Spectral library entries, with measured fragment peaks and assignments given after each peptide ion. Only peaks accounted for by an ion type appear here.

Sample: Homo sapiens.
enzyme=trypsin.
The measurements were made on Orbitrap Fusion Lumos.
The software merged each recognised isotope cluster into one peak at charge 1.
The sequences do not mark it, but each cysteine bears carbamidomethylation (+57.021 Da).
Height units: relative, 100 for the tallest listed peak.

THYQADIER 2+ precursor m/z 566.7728
110.07 3% (imm H); 136.08 1% (imm Y); 175.12 4% (y1); 211.12 3% (a2); 221.10 1% (b2-H2O); 239.11 35% (b2); 301.13 2% (HY internal); 384.17 1% (b3-H2O); 402.18 10% (b3); 417.25 6% (y3);
447.72 1% (y7^2); 530.24 1% (b4); 532.27 2% (y4); 603.31 7% (y5); 714.35 2% (y6-NH3); 716.30 3% (b6); 731.37 21% (y6); 877.41 1% (y7-NH3); 894.43 100% (y7); 1031.49 27% (y8);
1132.54 85% (parent)
Confidence: 99%